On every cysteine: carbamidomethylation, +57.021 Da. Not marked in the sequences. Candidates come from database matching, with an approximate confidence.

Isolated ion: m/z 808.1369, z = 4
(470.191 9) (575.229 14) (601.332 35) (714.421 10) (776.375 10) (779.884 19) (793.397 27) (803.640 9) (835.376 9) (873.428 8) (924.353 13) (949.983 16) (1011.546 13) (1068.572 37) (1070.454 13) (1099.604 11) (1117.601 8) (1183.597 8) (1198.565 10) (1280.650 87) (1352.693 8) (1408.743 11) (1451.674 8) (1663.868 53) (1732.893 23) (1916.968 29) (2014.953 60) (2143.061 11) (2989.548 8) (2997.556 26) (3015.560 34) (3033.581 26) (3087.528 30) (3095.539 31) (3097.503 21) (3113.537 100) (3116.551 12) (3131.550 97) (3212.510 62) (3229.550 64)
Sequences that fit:
1) QGRPS(+79.97)PTSPVKPSS(+79.97)PASKPDGPAELPLTDR, 0.35
2) QGRPSPTS(+79.97)PVKPSS(+79.97)PASKPDGPAELPLTDR, 0.35
3) QGRPSPT(+79.97)SPVKPSS(+79.97)PASKPDGPAELPLTDR, 0.05
4) QGRPS(+79.97)PTSPVKPS(+79.97)SPASKPDGPAELPLTDR, 0.05
5) something else, 0.20
Localization is not certain.
Annotation for the first candidate:
ion	m/z
y5	601.332
y6	714.421
b8-H3PO4	793.397
precursor-H2O(4+)	803.640
y9	1011.546
y10	1068.572
y11	1183.597
b11-NH3	1198.565
y12	1280.650
y13	1408.743
y16	1663.868
y17-H3PO4	1732.893
y19-H3PO4	1916.968
y19	2014.953
y20	2143.061
precursor	3229.550

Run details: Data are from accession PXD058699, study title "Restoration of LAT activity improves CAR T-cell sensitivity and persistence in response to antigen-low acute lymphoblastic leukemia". Species: Homo sapiens. Proteins were proteolysed with trypsin. Which instrument? Q Exactive HF-X. Fragments with a clear isotope pattern were recalculated as singly charged ions.